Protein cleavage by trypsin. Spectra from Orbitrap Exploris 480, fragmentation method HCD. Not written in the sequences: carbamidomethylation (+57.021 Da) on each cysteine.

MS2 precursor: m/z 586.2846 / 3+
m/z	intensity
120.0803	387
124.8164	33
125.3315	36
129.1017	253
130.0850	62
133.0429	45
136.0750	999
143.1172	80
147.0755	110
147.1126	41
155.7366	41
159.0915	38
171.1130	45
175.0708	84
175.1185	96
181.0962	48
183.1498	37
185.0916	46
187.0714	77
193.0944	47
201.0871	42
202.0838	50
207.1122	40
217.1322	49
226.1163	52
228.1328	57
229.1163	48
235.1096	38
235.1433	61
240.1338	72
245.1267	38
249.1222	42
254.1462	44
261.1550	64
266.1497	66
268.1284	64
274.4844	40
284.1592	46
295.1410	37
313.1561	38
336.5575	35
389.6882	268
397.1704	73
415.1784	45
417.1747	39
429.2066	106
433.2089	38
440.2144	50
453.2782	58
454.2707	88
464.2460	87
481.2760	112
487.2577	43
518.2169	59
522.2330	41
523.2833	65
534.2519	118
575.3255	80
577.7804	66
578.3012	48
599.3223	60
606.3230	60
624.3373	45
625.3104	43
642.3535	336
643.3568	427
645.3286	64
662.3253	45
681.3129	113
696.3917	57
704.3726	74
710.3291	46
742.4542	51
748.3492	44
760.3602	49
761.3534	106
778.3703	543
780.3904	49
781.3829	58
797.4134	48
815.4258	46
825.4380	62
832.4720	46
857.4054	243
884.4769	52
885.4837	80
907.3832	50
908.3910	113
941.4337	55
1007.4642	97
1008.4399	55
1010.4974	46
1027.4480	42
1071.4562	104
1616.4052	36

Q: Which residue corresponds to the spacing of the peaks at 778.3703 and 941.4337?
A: The difference is 163.0634, which corresponds to tyrosine (Y), residue mass 163.0633.

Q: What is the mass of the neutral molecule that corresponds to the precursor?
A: 1755.832 Da, found by subtracting 1.00728 from the m/z and multiplying the difference by 3.

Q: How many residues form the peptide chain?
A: Peptide length = 17 residues.

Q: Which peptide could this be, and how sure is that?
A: SSPSVVASTYPFTGDNK - confident, 99%

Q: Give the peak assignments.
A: {"y1": 147.1126, "y2": 261.1550, "y5": 534.2519, "y6": 681.3129, "y7": 778.3703, "y7²⁺": 389.6882, "y8": 941.4337, "b2": 175.0708, "y1-H2O": 129.1017, "y1-NH3": 130.0850, "y7-H2O": 760.3602, "b5-H2O": 440.2144, "a2": 147.0755, "int. PSV-H2O": 266.1497, "int. PSV": 284.1592, "imm. F": 120.0803, "imm. Y": 136.0750}

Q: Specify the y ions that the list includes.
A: y1, y2, y5, y6, y7 and y8.

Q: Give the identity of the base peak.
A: At m/z 136.0750 the ion is imm. Y, which denotes the immonium ion of tyrosine.